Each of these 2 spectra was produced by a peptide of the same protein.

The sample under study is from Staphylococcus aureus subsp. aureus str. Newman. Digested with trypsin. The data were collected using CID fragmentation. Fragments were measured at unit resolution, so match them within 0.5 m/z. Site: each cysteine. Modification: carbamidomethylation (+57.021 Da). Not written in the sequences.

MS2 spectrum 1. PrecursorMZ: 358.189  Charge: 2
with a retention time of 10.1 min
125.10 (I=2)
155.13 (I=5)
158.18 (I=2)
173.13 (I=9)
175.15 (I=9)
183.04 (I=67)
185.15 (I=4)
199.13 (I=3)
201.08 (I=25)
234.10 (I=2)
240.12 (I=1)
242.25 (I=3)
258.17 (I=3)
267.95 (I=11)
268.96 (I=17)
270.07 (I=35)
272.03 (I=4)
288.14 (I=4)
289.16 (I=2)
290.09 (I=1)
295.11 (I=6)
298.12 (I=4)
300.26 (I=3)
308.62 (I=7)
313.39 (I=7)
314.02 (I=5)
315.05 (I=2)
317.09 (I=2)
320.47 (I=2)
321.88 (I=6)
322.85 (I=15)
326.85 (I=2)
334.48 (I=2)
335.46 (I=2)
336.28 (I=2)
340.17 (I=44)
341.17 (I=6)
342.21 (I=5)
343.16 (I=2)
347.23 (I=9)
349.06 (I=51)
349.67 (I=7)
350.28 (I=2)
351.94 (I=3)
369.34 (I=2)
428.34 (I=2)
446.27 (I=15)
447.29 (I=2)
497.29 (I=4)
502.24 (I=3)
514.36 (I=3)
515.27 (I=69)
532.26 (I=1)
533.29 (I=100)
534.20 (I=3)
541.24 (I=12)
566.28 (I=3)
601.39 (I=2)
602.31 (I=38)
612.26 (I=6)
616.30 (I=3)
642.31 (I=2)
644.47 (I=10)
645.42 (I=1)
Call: LSSDGTK[Label:13C(6)15N(2)] (0.98)
Assignments: 155.13 (y1), 515.27 (y5), 258.17 (y5^2+), 602.31 (y6), 201.08 (b2), 288.14 (b3), 497.29 (y5-H2O), 183.04 (b2-H2O), 270.07 (b3-H2O), 173.13 (a2), 349.06 (p-H2O^2+)

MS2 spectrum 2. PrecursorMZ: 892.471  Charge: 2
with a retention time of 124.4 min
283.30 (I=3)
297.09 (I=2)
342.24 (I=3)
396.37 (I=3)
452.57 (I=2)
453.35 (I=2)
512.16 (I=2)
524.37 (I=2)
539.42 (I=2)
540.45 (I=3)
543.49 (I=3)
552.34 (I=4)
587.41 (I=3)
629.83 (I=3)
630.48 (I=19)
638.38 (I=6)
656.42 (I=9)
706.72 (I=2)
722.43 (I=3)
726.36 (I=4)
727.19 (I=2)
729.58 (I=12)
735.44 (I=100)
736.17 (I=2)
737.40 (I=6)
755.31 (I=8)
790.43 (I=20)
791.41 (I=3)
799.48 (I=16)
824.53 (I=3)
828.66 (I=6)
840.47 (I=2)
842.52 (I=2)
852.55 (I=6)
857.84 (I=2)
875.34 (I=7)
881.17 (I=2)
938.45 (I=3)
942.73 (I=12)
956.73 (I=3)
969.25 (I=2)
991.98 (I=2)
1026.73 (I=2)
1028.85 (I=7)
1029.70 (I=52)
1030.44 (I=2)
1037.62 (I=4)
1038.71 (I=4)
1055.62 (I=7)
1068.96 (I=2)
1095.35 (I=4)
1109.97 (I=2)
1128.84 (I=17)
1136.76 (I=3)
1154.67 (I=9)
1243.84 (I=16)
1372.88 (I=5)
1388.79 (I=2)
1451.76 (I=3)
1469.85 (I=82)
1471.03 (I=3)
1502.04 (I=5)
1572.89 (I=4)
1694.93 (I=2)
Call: VSQPEDVSNVVSFLAGK[Label:13C(6)15N(2)] (0.99)
Assignments: 283.30 (y3), 396.37 (y4), 543.49 (y5), 630.48 (y6), 729.58 (y7), 828.66 (y8), 942.73 (y9), 1029.70 (y10), 1128.84 (y11), 1243.84 (y12), 1372.88 (y13), 1469.85 (y14), 735.44 (y14^2+), 799.48 (y15^2+), 656.42 (b6), 755.31 (b7), 842.52 (b8), 1055.62 (b10), 1154.67 (b11), 1388.79 (b13), 1572.89 (b15), 790.43 (y15-H2O^2+), 524.37 (b5-NH3), 638.38 (b6-H2O), 737.40 (b7-H2O), 824.53 (b8-H2O), 938.45 (b9-H2O), 1037.62 (b10-H2O), 1136.76 (b11-H2O), 1471.03 (y14 isotope)

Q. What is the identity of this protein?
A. Diacetyl reductase [(S)-acetoin forming] (butA, P66775).

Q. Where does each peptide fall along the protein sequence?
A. LSSDGTK (48-54), VSQPEDVSNVVSFLAGK (223-239).

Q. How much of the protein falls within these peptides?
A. Coverage = 24/258 residues = 9%.